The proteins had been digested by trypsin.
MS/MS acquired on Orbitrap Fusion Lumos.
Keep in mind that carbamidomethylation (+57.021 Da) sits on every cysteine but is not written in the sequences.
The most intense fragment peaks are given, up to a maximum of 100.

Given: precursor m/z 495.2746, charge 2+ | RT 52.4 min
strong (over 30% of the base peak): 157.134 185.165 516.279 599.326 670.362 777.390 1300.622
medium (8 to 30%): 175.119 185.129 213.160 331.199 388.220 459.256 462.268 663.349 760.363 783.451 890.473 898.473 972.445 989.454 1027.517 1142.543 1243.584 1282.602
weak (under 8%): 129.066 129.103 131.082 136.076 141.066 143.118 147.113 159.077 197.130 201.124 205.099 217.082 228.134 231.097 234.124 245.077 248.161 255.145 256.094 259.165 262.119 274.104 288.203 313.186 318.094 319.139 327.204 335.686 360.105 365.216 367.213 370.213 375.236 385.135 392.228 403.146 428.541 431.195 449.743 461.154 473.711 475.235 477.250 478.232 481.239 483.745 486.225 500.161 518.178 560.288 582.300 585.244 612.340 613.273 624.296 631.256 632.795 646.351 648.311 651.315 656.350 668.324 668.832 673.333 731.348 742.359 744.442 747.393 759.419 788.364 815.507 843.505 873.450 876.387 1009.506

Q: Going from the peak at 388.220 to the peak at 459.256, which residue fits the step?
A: Between the peaks lies a gap of 71.036, matching alanine (A), for which the residue mass is 71.037.

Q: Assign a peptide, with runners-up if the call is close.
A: VINFGAGPSK
Confidence: 0.99
Runners-up: none found

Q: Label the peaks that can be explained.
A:
y(1)-H2O 129.103
y(1) 147.113
a(2) 185.165
b(2) 213.160
y(3)-H2O 313.186
internal NFG 319.139
b(3) 327.204
y(3) 331.199
y(4)-H2O 370.213
y(4) 388.220
y(5) 459.256
y(6) 516.279
y(7) 663.349
y(8)-NH3 760.363
y(8) 777.390
y(9)-NH3 873.450
y(9) 890.473
Likely also present: AIGTDEDLAHSSIR (3+), giving y(1) 175.119, b(2) 185.129, y(2) 288.203, y(3) 375.236, y(4) 462.268, y(5) 599.326, y(6) 670.362, y(7) 783.451, y(8) 898.473, y(9) 1027.517, y(10) 1142.543, y(12) 1300.622